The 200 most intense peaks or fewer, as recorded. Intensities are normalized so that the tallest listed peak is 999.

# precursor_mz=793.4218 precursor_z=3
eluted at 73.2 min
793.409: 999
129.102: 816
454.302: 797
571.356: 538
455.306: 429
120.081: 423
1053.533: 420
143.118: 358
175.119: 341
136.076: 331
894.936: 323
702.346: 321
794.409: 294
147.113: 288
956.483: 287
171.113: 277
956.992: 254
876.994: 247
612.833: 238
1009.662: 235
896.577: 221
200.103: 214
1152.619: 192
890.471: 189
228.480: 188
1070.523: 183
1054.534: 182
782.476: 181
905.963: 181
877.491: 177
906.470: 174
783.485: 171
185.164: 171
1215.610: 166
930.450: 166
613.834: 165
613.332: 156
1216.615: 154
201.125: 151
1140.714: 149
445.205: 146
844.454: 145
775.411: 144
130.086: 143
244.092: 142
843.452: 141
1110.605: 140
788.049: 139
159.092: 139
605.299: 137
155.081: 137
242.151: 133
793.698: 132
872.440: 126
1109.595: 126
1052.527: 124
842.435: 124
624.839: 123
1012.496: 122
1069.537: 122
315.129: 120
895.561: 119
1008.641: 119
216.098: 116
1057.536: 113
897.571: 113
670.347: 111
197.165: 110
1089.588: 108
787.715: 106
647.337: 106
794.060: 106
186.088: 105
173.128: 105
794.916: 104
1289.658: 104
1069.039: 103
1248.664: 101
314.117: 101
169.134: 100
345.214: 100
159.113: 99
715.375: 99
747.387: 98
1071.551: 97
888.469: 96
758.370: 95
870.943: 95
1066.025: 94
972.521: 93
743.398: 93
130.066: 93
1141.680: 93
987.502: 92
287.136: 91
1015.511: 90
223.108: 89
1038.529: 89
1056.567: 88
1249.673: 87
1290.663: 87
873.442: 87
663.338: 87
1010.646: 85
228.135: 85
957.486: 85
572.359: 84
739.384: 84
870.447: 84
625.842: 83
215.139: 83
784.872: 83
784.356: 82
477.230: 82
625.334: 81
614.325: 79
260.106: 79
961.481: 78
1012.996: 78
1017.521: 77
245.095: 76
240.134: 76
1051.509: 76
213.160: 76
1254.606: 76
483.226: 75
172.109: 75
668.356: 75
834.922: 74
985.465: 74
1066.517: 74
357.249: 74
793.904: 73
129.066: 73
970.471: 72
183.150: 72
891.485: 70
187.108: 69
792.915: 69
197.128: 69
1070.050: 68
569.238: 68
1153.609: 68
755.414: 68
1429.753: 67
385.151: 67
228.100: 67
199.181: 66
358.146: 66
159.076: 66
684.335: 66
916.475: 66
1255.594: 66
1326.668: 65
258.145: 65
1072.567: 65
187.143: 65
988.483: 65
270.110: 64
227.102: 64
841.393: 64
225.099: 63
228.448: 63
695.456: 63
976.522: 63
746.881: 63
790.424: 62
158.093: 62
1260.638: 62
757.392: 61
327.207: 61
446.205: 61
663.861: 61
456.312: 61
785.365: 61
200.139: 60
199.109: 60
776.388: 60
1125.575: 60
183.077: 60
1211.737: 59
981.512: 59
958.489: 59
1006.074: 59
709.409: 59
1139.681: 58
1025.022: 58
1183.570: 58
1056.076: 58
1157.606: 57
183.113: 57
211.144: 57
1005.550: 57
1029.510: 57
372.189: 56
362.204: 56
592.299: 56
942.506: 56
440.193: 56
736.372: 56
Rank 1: KILSENFGSIHVYFGDPVSLR (confidence 90%)
Modifications: none
Chemical formula: C110H168N28O31
Theoretical neutral mass: 2377.2430 Da
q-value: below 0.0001
Source protein: Dihydroxyacetone phosphate acyltransferase (GNPAT, O15228)
Measured neutral mass: 2377.244 Da
Residues whose order the peaks leave open: S4-S9, H11-V12, G15-D16, P17-L20
Peak identities: 120.081 [Imm-F] | 136.076 [Imm-Y] | 158.093 [y1-NH3] | 169.134 [b3-H2O^2] | 175.119 [y1] | 240.134 [internal-GSI-H2O] | 258.145 [internal-GSI] | 270.110 [internal-GDP] | 571.356 [y5] | 572.359 [y5 M+1] | 668.356 [b6-NH3] | 736.372 [b13-NH3^2] | 743.398 [y7] | 872.440 [b8-NH3] | 873.442 [b8-NH3 M+1] | 890.471 [y8] | 976.522 [b9] | 1012.496 [y18^2] | 1012.996 [y18^2 M+1] | 1053.533 [y9] | 1054.534 [y9 M+1] | 1069.039 [y19^2] | 1069.537 [y19^2 M+1] | 1089.588 [b10] | 1125.575 [y20^2] | 1289.658 [y11] | 1290.663 [y11 M+1]
Further peaks fit a co-eluting peptide: MQEVDFLEQNEELQAVDSQK (3+, m/z 794.04): 147.113 [y1] | 260.106 [b2] | 362.204 [y3] | 477.230 [y4] | 647.337 [y6] | 1017.521 [y9]

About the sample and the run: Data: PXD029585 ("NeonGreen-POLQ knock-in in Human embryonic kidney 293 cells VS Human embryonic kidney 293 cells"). Source organism: Homo sapiens. Sample conditions: strain: HEK-293T; material: nuclear extract; extract: mNeonGreen-Trap immunoprecipitation. Digest: trypsin. Setup: Orbitrap Exploris 480, HCD.